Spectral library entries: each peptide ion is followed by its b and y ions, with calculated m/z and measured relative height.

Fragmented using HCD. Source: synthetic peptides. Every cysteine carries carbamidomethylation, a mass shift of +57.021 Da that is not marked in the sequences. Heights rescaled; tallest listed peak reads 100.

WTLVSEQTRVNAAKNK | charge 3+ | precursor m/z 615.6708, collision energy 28
779.439[100.0] (y14++)
673.363[63.0] (y12++)
722.897[53.0] (y13++)
829.963[42.0] (y15++)
288.134[20.0] (b2+)
629.847[11.0] (y11++)
261.156[8.0] (y2+)
565.325[8.0] (y10++)
147.113[5.0] (y1+)
401.218[5.0] (b3+)
501.296[4.0] (y9++)
849.950[4.0] (b15++)
500.287[3.0] (b4+)
389.251[2.0] (y3+)
450.772[2.0] (y8++)
460.288[1.0] (y4+)
531.325[1.0] (y5+)
645.368[1.0] (y6+)

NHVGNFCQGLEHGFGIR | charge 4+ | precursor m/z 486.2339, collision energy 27
493.264[100.0] (y9++)
522.242[57.3] (b5+)
669.310[49.3] (b6+)
637.309[36.0] (y11++)
557.294[34.7] (y10++)
335.159[28.0] (b6++)
343.690[18.7] (y6++)
686.373[18.7] (y6+)
252.109[16.0] (b2+)
408.199[14.7] (b4+)
351.178[13.3] (b3+)
425.208[12.0] (y11+++)
815.416[10.7] (y7+)
175.119[8.0] (y1+)
345.224[8.0] (y3+)
464.754[8.0] (y8++)
474.231[8.0] (y12+++)
492.293[6.7] (y4+)
829.341[5.3] (b7+)
415.174[4.0] (b7++)
985.521[4.0] (y9+)
710.843[2.7] (y12++)
288.203[1.3] (y2+)
371.865[1.3] (y10+++)
928.500[1.3] (y8+)

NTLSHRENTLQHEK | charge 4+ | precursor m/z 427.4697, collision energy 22
497.927[100.0] (y12+++)
460.232[40.0] (y11+++)
531.609[40.0] (y13+++)
413.214[18.0] (y3+)
527.257[17.0] (b9++)
541.273[13.0] (y4+)
216.098[12.0] (b2+)
689.845[12.0] (y11++)
520.922[9.0] (b13+++)
431.222[8.0] (y10+++)
419.712[5.0] (b7++)
646.329[5.0] (y10++)
276.155[3.0] (y2+)
147.113[2.0] (y1+)
583.799[2.0] (b10++)
647.829[2.0] (b11++)
385.535[1.0] (y9+++)
577.799[1.0] (y9++)

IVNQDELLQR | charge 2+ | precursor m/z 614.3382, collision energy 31
1015.517[100.0] (y8+)
773.415[51.0] (y6+)
213.160[30.0] (b2+)
901.474[30.0] (y7+)
175.119[27.0] (y1+)
658.388[22.0] (y5+)
416.262[21.0] (y3+)
303.178[17.0] (y2+)
529.346[14.0] (y4+)
508.262[10.0] (y8++)
327.203[8.0] (b3+)
1114.585[6.0] (y9+)

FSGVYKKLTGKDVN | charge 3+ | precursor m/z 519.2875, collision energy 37
235.108[100.0] (b2+)
133.061[93.4] (y1+)
704.893[83.3] (y13++)
633.320[70.0] (y6+)
874.499[66.7] (y8+)
661.377[56.7] (y12++)
746.404[46.7] (y7+)
583.332[43.3] (y10++)
532.273[36.7] (y5+)
292.129[30.0] (b3+)
232.129[23.3] (y2+)
475.251[20.0] (y4+)
501.801[20.0] (y9++)
1002.594[20.0] (y9+)
437.753[13.3] (y8++)
1165.658[13.3] (y10+)
391.198[6.7] (b4+)
605.353[6.7] (b11++)
632.867[6.7] (y11++)
662.867[6.7] (b12++)
347.156[3.3] (y3+)
810.451[3.3] (b7+)

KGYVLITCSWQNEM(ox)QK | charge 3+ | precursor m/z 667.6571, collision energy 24
665.292[100.0] (y5+)
674.424[73.0] (b6+)
793.351[69.0] (y6+)
1022.534[54.0] (b9+)
561.340[35.0] (b5+)
775.471[28.0] (b7+)
147.113[25.0] (y1+)
664.274[22.0] (y10++)
979.430[22.0] (y7+)
935.502[21.0] (b8+)
551.249[20.0] (y4+)
490.219[18.0] (y7++)
448.255[17.0] (b4+)
1066.462[17.0] (y8+)
422.207[14.0] (y3+)
604.810[12.0] (b10++)
790.382[11.0] (b13++)
1208.613[11.0] (b10+)
397.179[10.0] (y6++)
613.750[10.0] (y9++)
275.171[9.0] (y2+)
388.239[7.0] (b7++)
533.735[6.0] (y8++)
725.861[6.0] (b12++)
1226.493[6.0] (y9+)
927.929[5.0] (b15++)
1336.672[5.0] (b11+)
349.187[4.0] (b3+)
720.816[4.0] (y11++)
186.124[2.0] (b2+)

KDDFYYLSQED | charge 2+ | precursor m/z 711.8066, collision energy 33
832.351[100.0] (b6+)
669.288[83.6] (b5+)
134.045[71.4] (y1+)
244.129[65.3] (b2+)
945.435[65.3] (b7+)
263.087[46.9] (y2+)
359.156[32.6] (b3+)
506.225[24.5] (b4+)
391.146[18.4] (y3+)
1032.467[18.4] (b8+)
478.178[16.3] (y4+)
1160.526[12.2] (b9+)
645.288[8.2] (b10++)
416.679[6.1] (b6++)
591.262[6.1] (y5+)
516.737[4.1] (b8++)

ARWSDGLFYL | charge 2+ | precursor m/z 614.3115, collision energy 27
933.458[100.0] (b8+)
786.389[43.0] (b7+)
295.165[40.0] (y2+)
1096.521[15.0] (b9+)
132.102[8.0] (y1+)
616.284[8.0] (b5+)
673.305[5.0] (b6+)
393.698[3.0] (b7++)
467.233[3.0] (b8++)
442.234[2.0] (y3+)
228.146[1.0] (b2+)

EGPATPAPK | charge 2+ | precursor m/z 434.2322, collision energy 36
244.166[100.0] (y2+)
412.255[44.0] (y4+)
513.303[24.0] (y5+)
584.340[19.0] (y6+)
341.200[13.0] (y7++)
315.203[12.0] (y3+)
147.113[9.0] (y1+)
681.393[6.0] (y7+)
187.071[2.0] (b2+)
738.414[2.0] (y8+)
206.631[1.0] (y4++)